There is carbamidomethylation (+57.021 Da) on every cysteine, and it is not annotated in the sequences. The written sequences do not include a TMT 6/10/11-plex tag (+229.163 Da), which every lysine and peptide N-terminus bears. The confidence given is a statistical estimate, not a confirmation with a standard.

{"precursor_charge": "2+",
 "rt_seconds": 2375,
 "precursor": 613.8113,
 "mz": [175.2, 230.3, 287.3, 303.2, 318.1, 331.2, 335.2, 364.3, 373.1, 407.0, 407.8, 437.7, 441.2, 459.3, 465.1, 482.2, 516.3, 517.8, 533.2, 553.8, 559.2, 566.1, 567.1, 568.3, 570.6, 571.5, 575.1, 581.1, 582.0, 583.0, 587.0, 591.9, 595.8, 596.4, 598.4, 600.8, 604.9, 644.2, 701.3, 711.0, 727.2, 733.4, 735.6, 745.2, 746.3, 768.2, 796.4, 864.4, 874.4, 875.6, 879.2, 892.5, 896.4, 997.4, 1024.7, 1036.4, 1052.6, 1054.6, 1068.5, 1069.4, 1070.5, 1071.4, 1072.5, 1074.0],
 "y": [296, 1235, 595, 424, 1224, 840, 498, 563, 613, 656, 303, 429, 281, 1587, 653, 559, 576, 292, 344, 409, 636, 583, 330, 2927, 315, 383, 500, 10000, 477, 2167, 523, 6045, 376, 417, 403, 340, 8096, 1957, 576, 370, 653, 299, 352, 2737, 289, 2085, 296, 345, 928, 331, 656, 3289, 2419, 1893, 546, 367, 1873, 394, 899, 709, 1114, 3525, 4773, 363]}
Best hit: TQGQTFCR (99%)
Modifications: only the fixed ones | Explained intensity: 40% | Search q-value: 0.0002 | Protein: Protein MAK16 homolog (PAPYR_2647, A0ABQ8URN0) | Location: 22-29 | Organism: Paratrimastix pyriformis
Fragment assignments: y1 at 175.2, a1 at 303.2, y2-NH3 at 318.1, b1 at 331.2, y2 at 335.2, b2-H2O at 441.2, b2 at 459.3, y3-NH3 at 465.1, y3 at 482.2, b3 at 516.3, y4 at 583.0, precursor-H2O++ at 604.9, b4 at 644.2, b5 at 745.2, b5 isotope at 746.3, y6 at 768.2, b6-H2O at 874.4, b6 at 892.5, y7 at 896.4, b7 at 1052.6

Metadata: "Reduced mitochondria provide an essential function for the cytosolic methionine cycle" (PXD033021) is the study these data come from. Biological source: Paratrimastix pyriformis. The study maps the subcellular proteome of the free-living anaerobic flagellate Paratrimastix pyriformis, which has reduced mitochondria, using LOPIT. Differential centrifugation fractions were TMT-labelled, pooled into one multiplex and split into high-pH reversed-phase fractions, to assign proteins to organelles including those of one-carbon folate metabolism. Sample conditions: material: cells; tmt channels: differential centrifugation subcellular fractions (LOPIT). Enzyme: trypsin. MS/MS on Orbitrap Fusion, fragmentation by CID. The fragment scans are low resolution (about ±0.5 m/z).